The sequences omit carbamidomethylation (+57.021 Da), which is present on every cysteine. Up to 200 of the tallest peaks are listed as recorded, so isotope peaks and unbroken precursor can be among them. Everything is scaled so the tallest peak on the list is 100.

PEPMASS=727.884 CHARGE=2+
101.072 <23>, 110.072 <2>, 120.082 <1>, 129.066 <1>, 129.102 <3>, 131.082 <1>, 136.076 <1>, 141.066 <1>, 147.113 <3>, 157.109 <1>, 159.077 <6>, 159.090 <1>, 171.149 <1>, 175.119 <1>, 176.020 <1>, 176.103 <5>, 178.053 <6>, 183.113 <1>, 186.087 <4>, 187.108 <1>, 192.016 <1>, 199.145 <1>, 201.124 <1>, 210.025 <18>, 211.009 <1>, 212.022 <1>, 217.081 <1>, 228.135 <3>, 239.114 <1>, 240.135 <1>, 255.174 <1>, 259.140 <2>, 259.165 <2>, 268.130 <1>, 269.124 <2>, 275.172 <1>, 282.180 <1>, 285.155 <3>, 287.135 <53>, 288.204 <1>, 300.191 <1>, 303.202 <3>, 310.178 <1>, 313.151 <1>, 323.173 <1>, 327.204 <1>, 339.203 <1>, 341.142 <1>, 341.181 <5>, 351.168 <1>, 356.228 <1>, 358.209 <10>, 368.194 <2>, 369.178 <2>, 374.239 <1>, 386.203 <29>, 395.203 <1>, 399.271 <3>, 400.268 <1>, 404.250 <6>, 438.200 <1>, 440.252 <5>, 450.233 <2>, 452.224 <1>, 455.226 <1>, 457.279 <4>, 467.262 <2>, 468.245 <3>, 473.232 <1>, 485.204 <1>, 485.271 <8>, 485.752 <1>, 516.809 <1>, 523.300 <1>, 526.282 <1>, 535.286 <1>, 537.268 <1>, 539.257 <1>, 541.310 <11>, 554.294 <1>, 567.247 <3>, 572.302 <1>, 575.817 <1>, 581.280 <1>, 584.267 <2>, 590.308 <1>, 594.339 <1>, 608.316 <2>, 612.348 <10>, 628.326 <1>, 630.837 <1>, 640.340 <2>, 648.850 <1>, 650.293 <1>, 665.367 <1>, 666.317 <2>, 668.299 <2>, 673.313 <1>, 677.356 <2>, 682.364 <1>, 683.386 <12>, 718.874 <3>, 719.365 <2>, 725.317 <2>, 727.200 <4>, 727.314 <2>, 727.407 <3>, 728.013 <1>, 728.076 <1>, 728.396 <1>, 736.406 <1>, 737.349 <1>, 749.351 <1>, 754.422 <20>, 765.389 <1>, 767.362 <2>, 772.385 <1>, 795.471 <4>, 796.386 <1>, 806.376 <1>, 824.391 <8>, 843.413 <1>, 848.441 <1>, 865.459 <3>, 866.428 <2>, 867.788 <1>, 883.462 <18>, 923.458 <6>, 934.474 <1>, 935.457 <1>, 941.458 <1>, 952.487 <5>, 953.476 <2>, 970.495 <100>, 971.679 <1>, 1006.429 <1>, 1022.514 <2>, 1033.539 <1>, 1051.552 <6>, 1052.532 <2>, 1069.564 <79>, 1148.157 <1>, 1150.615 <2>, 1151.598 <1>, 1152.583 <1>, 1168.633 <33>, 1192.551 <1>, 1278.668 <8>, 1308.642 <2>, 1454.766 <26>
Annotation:
y1 +K	147.113
y3 +GV	303.202
y4 +T	404.250
y5 +H	541.310
y6 +A	612.348
y7 +A	683.386
y8 +A	754.422
y9 +E	883.462
y10 +S	970.495
y10(2+)	485.752
y11 +V	1069.564
y11(2+)	535.286
y12 +V	1168.633
y13(2+) +Q	648.850
y14(2+) +G	677.356
b2 +TG	159.077
b3 +Q	287.135
b4 +V	386.203
b5 +V	485.271
b6 +S	572.302
b8 +EA	772.385
b9 +A	843.413
b14	1308.642
y1-H2O	129.102
y5-H2O	523.300
y6-H2O	594.339
y7-H2O	665.367
y8-H2O	736.406
y9-H2O	865.459
y9-NH3	866.428
y10-H2O	952.487
y10-NH3	953.476
y11-H2O	1051.552
y11-NH3	1052.532
y11-H2O(2+)	526.282
y12-H2O	1150.615
y12-NH3	1151.598
y12-H2O(2+)	575.817
y13-H2O	1278.668
y13-NH3(2+)	640.340
b2-H2O	141.066
b3-H2O	269.124
b4-H2O	368.194
b4-NH3	369.178
b5-H2O	467.262
b5-NH3	468.245
b6-H2O	554.294
b13-NH3	1192.551
a2	131.082
a3	259.140
a4	358.209
a5	457.279
parent-H2O(2+)	718.874
parent-NH3(2+)	719.365
parent	1454.766
int VV-CO	171.149
int GQ	186.087
int VS	187.108
int VV	199.145
int SE	217.081
int QV	228.135
int HT	239.114
int GQV	285.155
int QVV	327.204
int HTGV	395.203
immonium Q	101.072
immonium H	110.072
Peptide call: TGQVVSEAAAHTGVK (confidence 99%)
PTMs: none; Calculated monoisotopic mass: 1453.7525 Da; Share of listed intensity explained: 81%; Bond coverage: 13 of 14; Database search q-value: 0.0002; Protein: Coronin (ACA1_260020, L8GFZ9); Residues: 204-218; Stretches of unproven order: G13-V14

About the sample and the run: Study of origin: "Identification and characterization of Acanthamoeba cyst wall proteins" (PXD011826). In terms of species, the sample is from Acanthamoeba castellanii str. Neff. Conditions of this sample: strain: Neff; material: purified mature cyst walls. Proteins were proteolysed with trypsin.